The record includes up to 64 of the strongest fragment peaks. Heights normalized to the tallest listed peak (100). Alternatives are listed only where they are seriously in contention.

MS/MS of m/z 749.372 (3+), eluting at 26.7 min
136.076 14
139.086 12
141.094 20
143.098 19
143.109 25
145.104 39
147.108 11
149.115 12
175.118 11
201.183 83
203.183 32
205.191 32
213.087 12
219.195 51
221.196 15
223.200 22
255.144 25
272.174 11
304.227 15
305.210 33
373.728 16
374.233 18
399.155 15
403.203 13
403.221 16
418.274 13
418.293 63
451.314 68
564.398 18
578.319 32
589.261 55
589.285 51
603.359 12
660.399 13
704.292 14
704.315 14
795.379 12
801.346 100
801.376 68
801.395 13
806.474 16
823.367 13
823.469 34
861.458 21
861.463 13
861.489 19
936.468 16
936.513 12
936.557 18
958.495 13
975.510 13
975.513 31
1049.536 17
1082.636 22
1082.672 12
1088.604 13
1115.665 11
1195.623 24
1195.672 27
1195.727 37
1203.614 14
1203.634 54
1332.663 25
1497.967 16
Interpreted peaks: y1 175.118 | y2 272.174 | y5 589.285 | y6 704.292 | y7 801.346 | b4++ 373.728 | b5 861.463 | b6 975.513 | b7 1088.604 | b8 1203.634 | b9 1332.663 | y2-NH3 255.144 | b6-NH3 958.495 | cleaved tag 305.210
Putative peptide: [+304.2054]-RGIDDNLDEIPDGEMPR (prob. 99%)
Calculated mass: 2245.0952 Da
Bond coverage: 11 of 16
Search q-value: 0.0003
Observed mass: 2245.094 Da

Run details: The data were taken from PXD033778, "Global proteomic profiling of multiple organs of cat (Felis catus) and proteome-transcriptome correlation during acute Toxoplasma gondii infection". Species sampled: Felis catus. Sample conditions: time: 7 days post-infection. Digest: trypsin. The mass spectrometer used for acquisition was TripleTOF 5600.